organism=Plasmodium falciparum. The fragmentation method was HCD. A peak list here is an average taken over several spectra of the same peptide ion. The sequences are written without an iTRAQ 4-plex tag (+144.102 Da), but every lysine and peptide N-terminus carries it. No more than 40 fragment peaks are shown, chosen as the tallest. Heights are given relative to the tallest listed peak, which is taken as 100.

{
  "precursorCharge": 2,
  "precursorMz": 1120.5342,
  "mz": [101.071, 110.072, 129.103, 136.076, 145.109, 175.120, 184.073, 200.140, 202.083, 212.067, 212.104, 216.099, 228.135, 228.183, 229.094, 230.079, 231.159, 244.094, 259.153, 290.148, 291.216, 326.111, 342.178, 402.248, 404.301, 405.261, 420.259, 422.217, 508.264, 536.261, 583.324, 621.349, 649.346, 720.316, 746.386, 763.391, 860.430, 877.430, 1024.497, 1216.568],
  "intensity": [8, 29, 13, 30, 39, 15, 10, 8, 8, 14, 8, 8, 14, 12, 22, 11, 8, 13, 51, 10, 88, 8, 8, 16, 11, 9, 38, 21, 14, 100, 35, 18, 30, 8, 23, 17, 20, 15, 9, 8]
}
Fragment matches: y_1 +K (291.216), y_2 +E (420.259), y_3 +Y (583.324), y_4 +Y (746.386), y_5 +N (860.430), y_8 +NNQ (1216.568), b_1 +N (259.153), b_2 +Y (422.217), b_3 +N (536.261), b_4 +I (649.346), b_5 +N (763.391), b_6 +N (877.430), b_7 +F (1024.497), y_2-H2O (402.248), a_1 (231.159), a_3 (508.264), a_4 (621.349), int. NI-CO (200.140), int. NI (228.135), int. NN (229.094), int. NIN (342.178), imm. Q (101.071), imm. Y (136.076), cleaved tag (145.109)
Best match: NYNINNFNNQNYYEK - 0.99
Mods: only the fixed ones
Chemical formula: C94[13C]6H142N26[15N]2O31
Monoisotopic mass: 2239.0538 Da
Intensity explained: 77%
Order not fixed by the main ion series: N8-Q10